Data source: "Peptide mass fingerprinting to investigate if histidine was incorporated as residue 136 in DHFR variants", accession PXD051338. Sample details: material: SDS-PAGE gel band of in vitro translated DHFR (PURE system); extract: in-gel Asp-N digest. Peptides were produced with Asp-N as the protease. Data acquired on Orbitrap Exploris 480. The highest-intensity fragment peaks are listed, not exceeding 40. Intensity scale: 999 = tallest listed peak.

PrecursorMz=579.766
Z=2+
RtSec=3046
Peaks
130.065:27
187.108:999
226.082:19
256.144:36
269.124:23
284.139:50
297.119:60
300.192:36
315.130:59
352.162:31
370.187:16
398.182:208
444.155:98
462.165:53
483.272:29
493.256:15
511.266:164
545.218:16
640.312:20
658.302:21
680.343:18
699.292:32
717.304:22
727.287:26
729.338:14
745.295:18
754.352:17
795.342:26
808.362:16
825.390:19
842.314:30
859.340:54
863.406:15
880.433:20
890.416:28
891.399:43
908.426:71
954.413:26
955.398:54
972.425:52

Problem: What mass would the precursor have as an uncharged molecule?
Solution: M = (m/z − 1.00728) × 2 = 1157.517 Da.

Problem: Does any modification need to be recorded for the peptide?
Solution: Yep: oxidation on M4.

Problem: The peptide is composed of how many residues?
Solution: Residues: 10.

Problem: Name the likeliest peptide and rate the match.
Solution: ENAM[+15.9949]PWNLPA
Conf.: near certain

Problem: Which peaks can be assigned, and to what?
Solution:
187.108,y2
226.082,b2-H2O
256.144,int PW-CO
284.139,int PW
297.119,b3-H2O
300.192,y3
315.130,b3
398.182,int PWN
444.155,b4-H2O
462.165,b4
511.266,int PWNL
545.218,int M[+15.9949]PWN
680.343,y6-NH3
717.304,a6
727.287,b6-H2O
745.295,b6
795.342,b7-CH4SO
842.314,b7-NH3
859.340,b7
908.426,b8-CH4SO
954.413,b8-H2O
955.398,b8-NH3
972.425,b8

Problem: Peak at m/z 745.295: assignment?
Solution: The peak at m/z 745.295 is b6: the first 6 residues (ENAMPW), charge 1+.